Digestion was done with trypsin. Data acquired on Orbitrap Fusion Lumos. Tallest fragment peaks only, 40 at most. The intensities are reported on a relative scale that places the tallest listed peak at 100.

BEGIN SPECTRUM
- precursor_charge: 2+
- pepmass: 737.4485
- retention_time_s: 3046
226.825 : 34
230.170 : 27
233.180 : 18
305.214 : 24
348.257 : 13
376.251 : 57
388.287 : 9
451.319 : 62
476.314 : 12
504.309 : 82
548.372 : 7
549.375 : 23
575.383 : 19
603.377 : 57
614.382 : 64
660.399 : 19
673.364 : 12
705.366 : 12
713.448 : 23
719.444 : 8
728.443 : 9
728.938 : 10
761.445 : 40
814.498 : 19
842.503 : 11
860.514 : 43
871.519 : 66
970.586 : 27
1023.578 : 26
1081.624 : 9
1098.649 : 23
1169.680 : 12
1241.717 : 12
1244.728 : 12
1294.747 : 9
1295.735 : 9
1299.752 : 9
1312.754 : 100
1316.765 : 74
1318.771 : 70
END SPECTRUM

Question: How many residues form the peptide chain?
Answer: Peptide length = 8 residues.

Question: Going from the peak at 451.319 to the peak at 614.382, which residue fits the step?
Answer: Spacing 163.063 -> tyrosine (Y), residue mass 163.063.

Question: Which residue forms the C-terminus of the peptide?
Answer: K = lysine.

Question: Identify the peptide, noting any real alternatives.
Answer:
- [TMTpro]-AQVGTVYK[TMTpro], probability 99%

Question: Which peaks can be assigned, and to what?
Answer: 504.309 -> b2, 871.519 -> y5, 614.382 -> y2, 451.319 -> y1, 603.377 -> b3, 376.251 -> b1, 860.514 -> b6, 761.445 -> b5, 970.586 -> y6, 1023.578 -> b7, 305.214 -> whole tag, 713.448 -> y3, 1098.649 -> y7, 814.498 -> y4, 660.399 -> b4, 575.383 -> a3, 348.257 -> a1, 476.314 -> a2, 842.503 -> b6-H2O, 728.938 -> precursor-NH3²⁺, 728.443 -> precursor-H2O²⁺, 1081.624 -> y7-NH3

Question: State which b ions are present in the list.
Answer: b1, b2, b3, b4, b5, b6 and b7.

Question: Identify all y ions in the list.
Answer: y1, y2, y3, y4, y5, y6 and y7.